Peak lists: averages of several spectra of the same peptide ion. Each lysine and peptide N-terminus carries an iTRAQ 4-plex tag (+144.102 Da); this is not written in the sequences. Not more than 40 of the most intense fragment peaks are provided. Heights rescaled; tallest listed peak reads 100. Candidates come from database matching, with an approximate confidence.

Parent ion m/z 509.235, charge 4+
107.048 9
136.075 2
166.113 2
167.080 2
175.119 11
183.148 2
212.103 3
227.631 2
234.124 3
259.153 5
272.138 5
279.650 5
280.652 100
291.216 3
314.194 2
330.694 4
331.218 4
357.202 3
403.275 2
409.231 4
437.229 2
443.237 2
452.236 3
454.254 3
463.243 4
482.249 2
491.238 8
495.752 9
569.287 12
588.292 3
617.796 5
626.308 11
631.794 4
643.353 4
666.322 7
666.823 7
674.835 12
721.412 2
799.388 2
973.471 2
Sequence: NYS(ph)PPNFSNESIERR (0.99)
Modified residues: phosphorylation on S3; Calculated monoisotopic mass: 2032.9126 Da; Intensity explained: 42%; Backbone bonds with an ion: 9 of 14
Fragment ions: 136.08 imm. Y, 166.11 y2(2+), 175.12 y1, 259.15 b1, 314.19 y2-NH3, 330.69 y5(2+), 331.22 y2, 443.24 y3-NH3, 452.24 y7(2+), 491.24 b3-H3PO4, 495.75 y8(2+), 569.29 y9(2+), 588.29 b4-H3PO4, 617.80 y10-NH3(2+), 626.31 y10(2+), 643.35 y5-NH3, 666.32 y11-NH3(2+), 666.82 y11-NH3(2+)+i, 674.84 y11(2+), 799.39 b6-H3PO4, 973.47 y8-NH3

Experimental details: The sample under study is from Plasmodium falciparum. Peptide fragmentation: HCD.